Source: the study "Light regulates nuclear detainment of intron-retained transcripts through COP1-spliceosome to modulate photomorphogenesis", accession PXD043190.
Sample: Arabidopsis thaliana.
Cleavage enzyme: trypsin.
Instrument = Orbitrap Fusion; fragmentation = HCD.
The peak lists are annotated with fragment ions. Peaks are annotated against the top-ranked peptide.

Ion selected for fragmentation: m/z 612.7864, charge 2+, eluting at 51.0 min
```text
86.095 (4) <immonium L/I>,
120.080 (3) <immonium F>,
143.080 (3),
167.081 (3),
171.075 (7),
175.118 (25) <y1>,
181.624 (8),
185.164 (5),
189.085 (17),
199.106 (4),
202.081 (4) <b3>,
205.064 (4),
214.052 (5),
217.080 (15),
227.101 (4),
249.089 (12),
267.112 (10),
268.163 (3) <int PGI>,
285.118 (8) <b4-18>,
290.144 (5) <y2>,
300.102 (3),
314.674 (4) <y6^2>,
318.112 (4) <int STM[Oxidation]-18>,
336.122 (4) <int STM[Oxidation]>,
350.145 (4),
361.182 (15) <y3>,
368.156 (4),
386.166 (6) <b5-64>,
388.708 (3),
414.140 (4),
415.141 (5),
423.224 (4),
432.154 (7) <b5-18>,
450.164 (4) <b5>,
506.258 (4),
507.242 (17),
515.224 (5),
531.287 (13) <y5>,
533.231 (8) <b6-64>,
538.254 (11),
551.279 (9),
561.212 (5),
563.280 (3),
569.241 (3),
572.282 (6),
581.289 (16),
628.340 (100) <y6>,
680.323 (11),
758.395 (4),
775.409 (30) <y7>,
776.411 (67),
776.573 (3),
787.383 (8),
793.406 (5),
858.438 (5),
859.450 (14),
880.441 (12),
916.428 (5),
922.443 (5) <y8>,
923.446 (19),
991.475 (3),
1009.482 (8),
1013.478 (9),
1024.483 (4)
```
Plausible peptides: {"GGSTM[Oxidation]FPGIADR": "secure"}
Explained intensity: 40%
Backbone bonds with an ion: 8 of 11
Protein match: Actin-7 (ACT7, P53492)
Location: 303-314
Specificity: one end was not made by the enzyme